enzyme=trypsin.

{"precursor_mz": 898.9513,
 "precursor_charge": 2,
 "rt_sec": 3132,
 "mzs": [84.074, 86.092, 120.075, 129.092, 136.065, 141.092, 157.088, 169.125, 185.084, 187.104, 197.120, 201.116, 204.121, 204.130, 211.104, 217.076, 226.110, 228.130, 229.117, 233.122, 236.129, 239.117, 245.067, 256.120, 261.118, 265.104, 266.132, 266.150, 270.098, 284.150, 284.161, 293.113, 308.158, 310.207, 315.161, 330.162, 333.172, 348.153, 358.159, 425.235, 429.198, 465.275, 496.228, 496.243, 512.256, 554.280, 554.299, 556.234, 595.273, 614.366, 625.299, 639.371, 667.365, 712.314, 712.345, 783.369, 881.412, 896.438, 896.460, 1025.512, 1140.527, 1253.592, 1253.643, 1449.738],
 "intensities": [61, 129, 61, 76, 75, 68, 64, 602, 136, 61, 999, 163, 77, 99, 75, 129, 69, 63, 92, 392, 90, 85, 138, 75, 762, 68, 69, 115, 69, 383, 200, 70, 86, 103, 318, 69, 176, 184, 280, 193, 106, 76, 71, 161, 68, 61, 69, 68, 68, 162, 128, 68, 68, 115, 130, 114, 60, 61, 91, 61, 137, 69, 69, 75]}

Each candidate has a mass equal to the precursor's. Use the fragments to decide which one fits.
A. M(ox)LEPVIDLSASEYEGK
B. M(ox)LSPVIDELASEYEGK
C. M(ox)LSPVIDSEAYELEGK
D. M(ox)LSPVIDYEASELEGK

B - M(ox)LSPVIDELASEYEGK.

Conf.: very high
Annotated peaks: 187.104 (y2-NH3), 204.130 (y2), 261.118 (b2), 284.161 (b3-CH4SO), 315.161 (y3-H2O), 333.172 (y3), 348.153 (b3), 358.159 (int IDE), 425.235 (int PVID), 429.198 (int DELA), 496.243 (y4), 554.280 (int PVIDE), 625.299 (y5), 639.371 (b6-H2O), 667.365 (int PVIDEL), 712.314 (y6), 783.369 (y7), 896.438 (y8), 1025.512 (y9), 1140.527 (y10), 1253.592 (y11), 1449.738 (y13)